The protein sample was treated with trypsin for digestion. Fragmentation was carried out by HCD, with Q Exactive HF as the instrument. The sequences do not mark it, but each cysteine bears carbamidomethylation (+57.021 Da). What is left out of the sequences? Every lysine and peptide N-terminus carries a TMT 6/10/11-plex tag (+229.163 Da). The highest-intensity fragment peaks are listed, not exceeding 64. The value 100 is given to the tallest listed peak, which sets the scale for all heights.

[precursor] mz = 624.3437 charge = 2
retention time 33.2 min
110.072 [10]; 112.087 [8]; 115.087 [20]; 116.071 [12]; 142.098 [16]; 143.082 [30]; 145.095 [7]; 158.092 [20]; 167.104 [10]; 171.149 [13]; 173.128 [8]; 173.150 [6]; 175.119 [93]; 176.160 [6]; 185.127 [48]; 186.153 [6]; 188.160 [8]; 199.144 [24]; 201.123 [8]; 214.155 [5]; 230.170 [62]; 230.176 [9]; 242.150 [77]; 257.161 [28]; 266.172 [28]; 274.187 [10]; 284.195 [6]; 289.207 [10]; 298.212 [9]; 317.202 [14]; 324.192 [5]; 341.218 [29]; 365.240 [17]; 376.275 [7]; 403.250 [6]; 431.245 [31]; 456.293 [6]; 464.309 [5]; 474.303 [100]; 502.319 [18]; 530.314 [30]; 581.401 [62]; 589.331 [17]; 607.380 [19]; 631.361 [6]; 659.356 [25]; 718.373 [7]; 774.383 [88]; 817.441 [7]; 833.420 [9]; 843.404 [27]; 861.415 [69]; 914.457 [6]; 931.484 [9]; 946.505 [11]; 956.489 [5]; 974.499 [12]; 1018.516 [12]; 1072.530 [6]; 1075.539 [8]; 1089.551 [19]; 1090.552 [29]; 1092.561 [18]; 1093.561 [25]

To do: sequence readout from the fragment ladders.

Precursor neutral mass is 1246.673 Da (m/z 624.3437, charge state 2+).

y-ion ladder, read starting at the C-terminus, from H2O plus a proton (19.018):
y1 175.119: +156.101 = R
y2 274.187: +99.068 = V
y4 474.303: +200.116 = maybe L/I + S, or T + V; order not shown
y5 589.331: +115.028 = D
y6 718.373: +129.042 = E
y7 817.441: +99.068 = V
y8 931.484: +114.043 = N
End of the y ladder to MH+: 316.20 = S with the terminal +229.16

b ions read from the N-terminal end; the starting point is a proton (1.007):
b1 317.202: +316.195 = S with the terminal +229.16
b2 431.245: +114.043 = N
b3 530.314: +99.069 = V
b4 659.356: +129.042 = E
b5 774.383: +115.027 = D
b6 861.415: +87.032 = S
b7 974.499: +113.084 = L/I
What is left from the last b ion to MH+ less water: 255.17 = maybe R + V; order not shown

The match is SNVEDSIVR (calculated mass 1246.672 Da). Telling L from I takes more than these masses.

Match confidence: 99%
Peaks accounted for:
112.09 Imm-R-NH3
158.09 y1-NH3
173.13 internal-SI-CO
175.12 y1
201.12 internal-SI
230.17 cleaved tag
257.16 y2-NH3
274.19 y2
289.21 a1
317.20 b1
403.25 a2
431.25 b2
456.29 y4-H2O
474.30 y4
502.32 a3
530.31 b3
589.33 y5
631.36 a4
659.36 b4
718.37 y6
774.38 b5
817.44 y7
833.42 a6
843.40 b6-H2O
861.42 b6
914.46 y8-NH3
931.48 y8
946.51 a7
956.49 b7-H2O
974.50 b7